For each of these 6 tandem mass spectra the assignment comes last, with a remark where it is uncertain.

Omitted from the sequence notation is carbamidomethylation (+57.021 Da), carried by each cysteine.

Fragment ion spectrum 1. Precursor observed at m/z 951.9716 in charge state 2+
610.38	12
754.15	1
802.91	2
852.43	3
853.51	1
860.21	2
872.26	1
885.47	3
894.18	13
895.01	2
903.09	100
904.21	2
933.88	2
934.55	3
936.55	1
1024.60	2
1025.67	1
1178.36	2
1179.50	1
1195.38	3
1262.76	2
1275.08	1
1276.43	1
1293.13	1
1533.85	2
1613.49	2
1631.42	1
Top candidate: AINGPTSAS(ph)GDEIPKLPR [possible, 60%]; or AINGPTS(ph)ASGDEIPKLPR [unlikely, 20%]; or AINGPT(ph)SASGDEIPKLPR [unlikely, 5%]
The doubt is over which residue is modified.
Source protein: RNA-binding protein FXR1 (Fxr1, Q61584)
Measured neutral mass: 1901.929 Da
Explained peaks (best match): prec-H3PO4++ at 903.09 | y5 at 610.38 | y7 at 852.43 | b13-H3PO4 at 1195.38 | y9 at 1024.60 | y15++ at 802.91 | b16-H3PO4 at 1533.85 | y7 M+1 at 853.51 | y9 M+1 at 1025.67

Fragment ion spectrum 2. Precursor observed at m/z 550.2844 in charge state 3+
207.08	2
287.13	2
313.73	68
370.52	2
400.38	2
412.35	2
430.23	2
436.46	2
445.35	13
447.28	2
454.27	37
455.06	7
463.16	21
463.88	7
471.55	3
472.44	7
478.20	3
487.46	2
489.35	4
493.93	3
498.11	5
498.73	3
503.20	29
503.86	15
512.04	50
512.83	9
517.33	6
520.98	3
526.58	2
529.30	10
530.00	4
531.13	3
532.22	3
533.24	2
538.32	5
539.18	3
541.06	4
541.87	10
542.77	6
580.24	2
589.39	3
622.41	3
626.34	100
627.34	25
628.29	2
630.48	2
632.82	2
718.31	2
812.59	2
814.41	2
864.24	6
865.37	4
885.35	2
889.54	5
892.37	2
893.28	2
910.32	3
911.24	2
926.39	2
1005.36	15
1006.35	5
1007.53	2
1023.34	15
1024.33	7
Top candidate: LLRS(ph)SADSLPGPISR [possible, 45%]; or LLRSS(ph)ADSLPGPISR [possible, 45%]; or LLRSSADS(ph)LPGPISR [unlikely, 5%]
The doubt is over which residue is modified.
Source protein: Nuclear receptor coactivator 5 (Ncoa5, Q91W39)
Measured neutral mass: 1647.831 Da
Explained peaks (best match): y6 at 626.34 | y6++ at 313.73 | b10-H3PO4++ or b9++ at 512.04 | y4-H2O at 454.27 | b9-H2O++ at 503.20 | y6 M+1 at 627.34 | b9-H3PO4++ at 463.16 | b9 at 1023.34 | b9-H2O at 1005.36 | y5 at 529.30 | b9 M+1 at 1024.33 | y4 at 472.44 | b9-H2O M+1 at 1006.35 | b8 at 910.32 | b4-H2O at 532.22 | b7++ at 412.35 | b8 M+1 at 911.24

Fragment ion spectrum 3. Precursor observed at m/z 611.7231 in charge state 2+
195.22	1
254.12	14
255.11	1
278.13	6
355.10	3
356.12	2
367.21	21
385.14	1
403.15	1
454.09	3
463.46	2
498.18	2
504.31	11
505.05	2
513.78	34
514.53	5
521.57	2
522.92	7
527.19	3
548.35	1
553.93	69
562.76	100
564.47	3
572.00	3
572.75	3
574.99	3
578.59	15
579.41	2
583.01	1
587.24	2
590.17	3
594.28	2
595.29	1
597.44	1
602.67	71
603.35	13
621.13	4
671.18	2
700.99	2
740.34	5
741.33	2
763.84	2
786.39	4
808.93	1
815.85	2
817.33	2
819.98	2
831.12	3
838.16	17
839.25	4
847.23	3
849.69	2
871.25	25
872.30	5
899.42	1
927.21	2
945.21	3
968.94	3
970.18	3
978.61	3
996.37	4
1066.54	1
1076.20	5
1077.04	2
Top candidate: unidentified
Measured neutral mass: 1221.432 Da

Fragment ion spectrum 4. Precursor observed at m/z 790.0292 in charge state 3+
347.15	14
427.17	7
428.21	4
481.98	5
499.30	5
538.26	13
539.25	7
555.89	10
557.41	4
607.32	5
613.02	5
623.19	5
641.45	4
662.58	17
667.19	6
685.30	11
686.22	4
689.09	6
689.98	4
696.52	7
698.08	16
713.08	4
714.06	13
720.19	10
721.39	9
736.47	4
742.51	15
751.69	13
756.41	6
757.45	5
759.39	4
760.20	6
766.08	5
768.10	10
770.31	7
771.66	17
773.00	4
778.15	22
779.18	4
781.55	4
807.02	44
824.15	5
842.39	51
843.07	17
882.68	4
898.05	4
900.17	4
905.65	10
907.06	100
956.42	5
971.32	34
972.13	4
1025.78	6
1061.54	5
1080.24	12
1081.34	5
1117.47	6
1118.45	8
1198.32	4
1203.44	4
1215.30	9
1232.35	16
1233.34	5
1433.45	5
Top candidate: (pyro)-QVDTEEAGMVTAATASNVKAS(ph)PK [likely, 75%]; or (pyro)-QVDTEEAGMVTAATAS(ph)NVKASPK [unlikely, 10%]
The doubt is over which residue is modified.
Source protein: PC4 and SFRS1-interacting protein (Psip1, Q99JF8)
Measured neutral mass: 2367.066 Da
Explained peaks (best match): y18++ at 907.06 | y17++ at 842.39 | y16++ at 807.02 | y19++ at 971.32 | y15++ at 778.15 | y16+++ at 538.26 | y22-H3PO4++ at 1080.24 | b14-H2O++ or b6 at 685.30 | b5 or y17-H2O+++ at 555.89 | b12 at 1215.30 | b4 at 427.17 | b6-H2O at 667.19 | y4 at 481.98

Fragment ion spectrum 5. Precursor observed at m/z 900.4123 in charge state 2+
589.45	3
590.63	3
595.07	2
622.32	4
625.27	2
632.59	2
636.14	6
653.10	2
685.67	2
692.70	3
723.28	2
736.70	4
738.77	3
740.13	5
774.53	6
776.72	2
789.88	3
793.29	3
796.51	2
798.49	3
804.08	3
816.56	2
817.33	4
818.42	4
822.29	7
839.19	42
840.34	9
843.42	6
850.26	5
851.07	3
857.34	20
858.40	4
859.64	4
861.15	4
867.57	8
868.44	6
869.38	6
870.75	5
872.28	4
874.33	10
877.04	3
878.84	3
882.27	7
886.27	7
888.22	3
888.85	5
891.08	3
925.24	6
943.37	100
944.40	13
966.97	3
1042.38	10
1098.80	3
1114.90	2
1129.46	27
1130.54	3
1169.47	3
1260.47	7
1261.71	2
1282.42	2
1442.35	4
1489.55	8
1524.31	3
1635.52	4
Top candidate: YM(ox)TQMSVPEQAELEK [probable, 95%]
Mods: oxidation on M2
Chemical formula: C76H122N18O28S2
Theoretical neutral mass: 1798.8117 Da
Bond coverage: 6 of 14
Source protein: Pericentriolar material 1 protein (Pcm1, Q9R0L6)
Measured neutral mass: 1798.810 Da
Explained peaks: y8 at 943.37 | b7-H2O at 839.19 | y10 at 1129.46 | b7 at 857.34 | y8 M+1 at 944.40 | y9 at 1042.38 | b7-H2O M+1 at 840.34 | y13 at 1489.55 | y11 at 1260.47 | b6-H2O at 740.13 | b7 M+1 at 858.40 | b14-H2O at 1635.52 | y10 M+1 at 1130.54 | b5-H2O at 653.10 | b11 at 1282.42

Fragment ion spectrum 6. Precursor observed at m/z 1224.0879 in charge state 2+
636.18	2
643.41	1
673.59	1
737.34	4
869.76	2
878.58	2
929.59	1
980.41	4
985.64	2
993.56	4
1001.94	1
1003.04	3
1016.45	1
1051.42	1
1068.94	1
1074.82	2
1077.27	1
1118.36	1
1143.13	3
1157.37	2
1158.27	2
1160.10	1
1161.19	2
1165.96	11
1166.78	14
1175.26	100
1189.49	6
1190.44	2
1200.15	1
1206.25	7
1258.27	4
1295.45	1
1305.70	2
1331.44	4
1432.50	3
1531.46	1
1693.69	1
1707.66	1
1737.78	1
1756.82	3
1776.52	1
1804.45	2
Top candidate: YLSFT(ph)PPEKDGFPSGTPALNTK [likely, 80%]; or YLS(ph)FTPPEKDGFPSGTPALNTK [unlikely, 10%]
The doubt is over which residue is modified.
Source protein: Serine/threonine-protein kinase PAK 2 (Pak2, Q8CIN4)
Measured neutral mass: 2446.161 Da
Explained peaks (best match): prec-H3PO4++ at 1175.26 | y12 at 1189.49 | y19-H3PO4++ at 993.56 | b10 at 1258.27 | y14 at 1432.50 | b9 at 1143.13 | y17++ at 878.58 | y12 M+1 at 1190.44

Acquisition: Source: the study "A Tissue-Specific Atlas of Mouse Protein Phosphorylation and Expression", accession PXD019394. Origin (species): Mus musculus. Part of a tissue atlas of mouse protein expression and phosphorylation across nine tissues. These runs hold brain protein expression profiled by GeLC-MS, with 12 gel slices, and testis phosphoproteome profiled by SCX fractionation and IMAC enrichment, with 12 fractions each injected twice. The digest was prepared with trypsin. Acquired on LTQ Orbitrap with CID. Fragments were measured at unit resolution, so match them within 0.5 m/z.